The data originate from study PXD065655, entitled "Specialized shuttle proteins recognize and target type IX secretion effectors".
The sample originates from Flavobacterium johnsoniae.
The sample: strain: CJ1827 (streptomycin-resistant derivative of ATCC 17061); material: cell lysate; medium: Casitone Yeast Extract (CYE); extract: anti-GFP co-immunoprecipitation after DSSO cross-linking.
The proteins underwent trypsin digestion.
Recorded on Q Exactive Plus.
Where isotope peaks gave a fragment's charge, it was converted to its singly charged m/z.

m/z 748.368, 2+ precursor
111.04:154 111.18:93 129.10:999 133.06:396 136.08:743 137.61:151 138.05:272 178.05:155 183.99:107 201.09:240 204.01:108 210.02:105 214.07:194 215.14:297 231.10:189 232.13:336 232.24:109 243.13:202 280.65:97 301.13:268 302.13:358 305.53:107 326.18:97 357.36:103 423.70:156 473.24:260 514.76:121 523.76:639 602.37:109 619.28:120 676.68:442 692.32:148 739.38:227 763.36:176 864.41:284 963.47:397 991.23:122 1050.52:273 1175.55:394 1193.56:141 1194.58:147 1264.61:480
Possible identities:
1) KYEAEAATVTEAVN | 0.99
Modified residues: none
Bond coverage: 7 of 13
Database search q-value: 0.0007
Precursor neutral mass: 1494.721 Da
Cleavage: one end was not made by the enzyme
Peak labels:
136.08	immonium Y
523.76	b10-H2O++
1264.61	b12
963.47	b9
133.06	y1
1175.55	b11-H2O
302.13	int. TEA
232.13	y2
864.41	b8
473.24	b9-H2O++
201.09	int. EA
231.10	int. TE
763.36	b7
423.70	b8-H2O++
692.32	b6
1193.56	b11